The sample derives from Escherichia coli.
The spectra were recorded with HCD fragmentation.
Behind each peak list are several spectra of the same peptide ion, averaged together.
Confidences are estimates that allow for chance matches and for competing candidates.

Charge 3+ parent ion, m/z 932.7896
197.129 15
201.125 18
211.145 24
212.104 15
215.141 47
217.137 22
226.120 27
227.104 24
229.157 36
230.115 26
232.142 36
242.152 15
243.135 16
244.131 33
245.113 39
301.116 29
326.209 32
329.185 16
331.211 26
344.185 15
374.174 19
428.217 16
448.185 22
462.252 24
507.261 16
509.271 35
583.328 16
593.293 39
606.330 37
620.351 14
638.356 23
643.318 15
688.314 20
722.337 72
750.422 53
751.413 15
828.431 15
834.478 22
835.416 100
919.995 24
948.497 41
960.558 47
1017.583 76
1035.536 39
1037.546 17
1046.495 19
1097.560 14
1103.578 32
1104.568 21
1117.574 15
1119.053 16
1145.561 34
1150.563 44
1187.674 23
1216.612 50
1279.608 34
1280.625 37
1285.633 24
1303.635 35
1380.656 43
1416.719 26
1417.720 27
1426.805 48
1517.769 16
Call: DGQFIAEREVASLTEDSLIEMMVGR (prob. 99%)
Modified residues: none | Molecular formula: C118H194N32O42S2 | Calculated monoisotopic mass: 2795.3470 Da | Intensity explained: 54% | Taxon: Escherichia coli | Residues whose order the peaks leave open: D1-Q3, I5-E9, G24-R25
What each peak is: 232.14 is y2+; 331.21 is y3+; 462.25 is y4+; 593.29 is y5+; 722.34 is y6+; 835.42 is y7+; 948.50 is y8+; 1035.54 is y9+; 1150.56 is y10+; 1279.61 is y11+; 1380.66 is y12+; 301.12 is b3+; 448.19 is b4+; 1046.50 is b9+; 1145.56 is b10+; 1216.61 is b11+; 1303.64 is b12+; 1416.72 is b13+; 1517.77 is b14+; 509.27 is y9-H2O++; 1285.63 is b12-H2O+; 643.32 is b12-H2O++; 1117.57 is a10+; 197.13 is int LT-H2O; 201.13 is int SL; 215.14 is int LT; 243.14 is int IE; 344.19 is int LTE; 374.17 is int IEM; 1280.63 is y11+ iso1; 1417.72 is b13+ iso1